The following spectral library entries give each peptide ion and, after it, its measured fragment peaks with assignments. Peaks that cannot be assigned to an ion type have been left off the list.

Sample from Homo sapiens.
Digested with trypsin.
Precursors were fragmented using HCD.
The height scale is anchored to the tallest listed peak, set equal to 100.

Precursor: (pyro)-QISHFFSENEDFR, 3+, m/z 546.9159
(110.072 11%) "imm H"
(120.082 77%) "imm F"
(175.120 35%) "y1"
(197.130 26%) "a2"
(207.114 33%) "b2-H2O"
(225.100 10%) "int SH"
(322.190 100%) "y2"
(421.223 13%) "a4"
(437.217 36%) "y3"
(449.217 51%) "b4"
(566.260 25%) "y4"
(568.291 29%) "a5"
(596.287 53%) "b5"
(663.275 11%) "y5-NH3"
(680.303 38%) "y5"
(743.358 35%) "b6"
(812.380 27%) "b7-H2O"
Match probability: 99%

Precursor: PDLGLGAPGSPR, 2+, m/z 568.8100
(175.120 24%) "y1"
(185.093 18%) "a2"
(213.089 70%) "b2"
(326.172 16%) "b3"
(383.194 20%) "b4"
(513.282 69%) "y5"
(560.295 27%) "p-NH3++"
(584.321 8%) "y6"
(641.342 100%) "y7"
(754.424 19%) "y8"
(811.448 49%) "y9"
(924.527 26%) "y10"
(1039.566 22%) "y11"
Match probability: 99%

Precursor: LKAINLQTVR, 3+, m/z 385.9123
(157.133 11%) "int AI-CO"
(158.092 5%) "y1-NH3"
(175.119 30%) "y1"
(185.128 7%) "int AI"
(200.139 7%) "int KA"
(228.134 8%) "int IN"
(242.186 9%) "b2"
(243.145 7%) "y4-H2O++"
(274.187 15%) "y2"
(299.171 8%) "int AIN"
(313.223 15%) "b3"
(327.220 6%) "b6++"
(341.218 10%) "int INL"
(375.234 100%) "y3"
(426.308 8%) "b4"
(427.264 6%) "int KAIN"
(485.283 18%) "y4-H2O"
(486.267 48%) "y4-NH3"
(503.293 58%) "y4"
(513.312 6%) "y9-NH3++"
(521.823 6%) "y9++"
(523.324 25%) "b5-NH3"
(540.349 25%) "b5"
(616.377 12%) "y5"
(653.435 9%) "b6"
(730.420 6%) "y6"
Match probability: 99%